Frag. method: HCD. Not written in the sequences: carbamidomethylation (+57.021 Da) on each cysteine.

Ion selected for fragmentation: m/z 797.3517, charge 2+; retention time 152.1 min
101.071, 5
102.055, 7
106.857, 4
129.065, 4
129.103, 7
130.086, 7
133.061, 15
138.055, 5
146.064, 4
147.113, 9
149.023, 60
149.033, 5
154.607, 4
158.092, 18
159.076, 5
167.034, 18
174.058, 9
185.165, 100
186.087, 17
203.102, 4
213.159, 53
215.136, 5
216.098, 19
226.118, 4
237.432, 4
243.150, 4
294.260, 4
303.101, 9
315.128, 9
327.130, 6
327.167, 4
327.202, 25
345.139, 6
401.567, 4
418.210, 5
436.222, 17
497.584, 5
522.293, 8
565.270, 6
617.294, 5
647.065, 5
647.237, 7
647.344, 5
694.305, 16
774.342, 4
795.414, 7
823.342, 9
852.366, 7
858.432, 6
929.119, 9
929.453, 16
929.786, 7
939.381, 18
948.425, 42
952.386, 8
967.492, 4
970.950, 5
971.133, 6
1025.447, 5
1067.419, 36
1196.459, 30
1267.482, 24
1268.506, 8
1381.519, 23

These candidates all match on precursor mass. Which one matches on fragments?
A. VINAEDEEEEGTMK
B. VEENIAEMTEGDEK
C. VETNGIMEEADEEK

The answer is VINAEDEEEEGTMK, option A. Count of matched b and y ions: 12 for A, 1 for B and 1 for C.

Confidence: 0.99
Annotated peaks: 102.055: immonium E, 129.103: y1-H2O, 130.086: y1-NH3, 147.113: y1, 158.092: int(NA-CO), 159.076: int(GT), 185.165: a2, 186.087: int(NA), 213.159: b2, 315.128: int(NAE), 327.202: b3, 418.210: y4-H2O, 436.222: y4, 565.270: y5, 694.305: y6, 823.342: y7, 952.386: y8, 1067.419: y9, 1196.459: y10, 1267.482: y11, 1381.519: y12